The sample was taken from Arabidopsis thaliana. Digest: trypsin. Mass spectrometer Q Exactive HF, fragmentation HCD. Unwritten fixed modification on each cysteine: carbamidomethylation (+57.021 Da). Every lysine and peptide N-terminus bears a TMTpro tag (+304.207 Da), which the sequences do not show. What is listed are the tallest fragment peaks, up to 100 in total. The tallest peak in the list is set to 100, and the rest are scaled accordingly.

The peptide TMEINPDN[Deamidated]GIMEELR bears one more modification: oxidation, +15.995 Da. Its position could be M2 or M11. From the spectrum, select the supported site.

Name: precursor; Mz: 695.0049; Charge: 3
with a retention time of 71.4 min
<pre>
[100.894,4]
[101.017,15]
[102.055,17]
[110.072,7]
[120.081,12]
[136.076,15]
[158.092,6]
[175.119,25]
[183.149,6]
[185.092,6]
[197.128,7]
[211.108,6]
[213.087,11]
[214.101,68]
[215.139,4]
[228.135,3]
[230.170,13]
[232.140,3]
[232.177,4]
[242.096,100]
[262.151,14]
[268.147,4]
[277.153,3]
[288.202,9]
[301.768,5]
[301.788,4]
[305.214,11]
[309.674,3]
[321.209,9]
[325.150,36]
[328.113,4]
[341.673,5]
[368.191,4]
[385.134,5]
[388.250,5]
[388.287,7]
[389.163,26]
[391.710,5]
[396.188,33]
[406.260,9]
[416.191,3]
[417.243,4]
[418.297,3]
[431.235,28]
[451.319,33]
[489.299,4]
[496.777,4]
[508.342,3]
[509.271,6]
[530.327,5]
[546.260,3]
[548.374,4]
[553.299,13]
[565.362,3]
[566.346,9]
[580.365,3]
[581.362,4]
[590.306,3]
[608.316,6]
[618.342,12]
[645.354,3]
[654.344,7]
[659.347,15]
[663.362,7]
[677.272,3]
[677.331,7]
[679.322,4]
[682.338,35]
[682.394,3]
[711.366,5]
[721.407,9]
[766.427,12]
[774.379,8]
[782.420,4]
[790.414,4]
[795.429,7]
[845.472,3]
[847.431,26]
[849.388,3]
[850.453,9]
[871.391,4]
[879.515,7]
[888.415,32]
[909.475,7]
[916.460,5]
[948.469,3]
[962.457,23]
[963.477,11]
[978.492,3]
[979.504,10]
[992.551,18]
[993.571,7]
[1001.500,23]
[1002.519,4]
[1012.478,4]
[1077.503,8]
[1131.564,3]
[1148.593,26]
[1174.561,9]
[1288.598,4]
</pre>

Site = M2; peptide = TM[Oxidation]EINPDN[Deamidated]GIMEELR. ion(s): b3 at 682.338, y7 at 847.431 and y8 at 962.457 | fits: M2 | does not fit: M11.

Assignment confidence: confident
Marked peaks: 175.119 -> y1 +R; 288.202 -> y2 +L; 417.243 -> y3 +E; 677.331 -> y5 +ME; 790.414 -> y6 +I; 847.431 -> y7 +G; 962.457 -> y8 +N[Deamidated]; 1077.503 -> y9 +D; 1174.561 -> y10 +P; 1288.598 -> y11 +N; 406.260 -> b1 +T; 553.299 -> b2 +M[Oxidation]; 682.338 -> b3 +E; 795.429 -> b4 +I; 909.475 -> b5 +N; 158.092 -> y1-NH3; 489.299 -> b2-CH4SO; 618.342 -> b3-CH4SO; 845.472 -> b5-CH4SO; 654.344 -> a3; 102.055 -> E immonium; 305.214 -> cleaved tag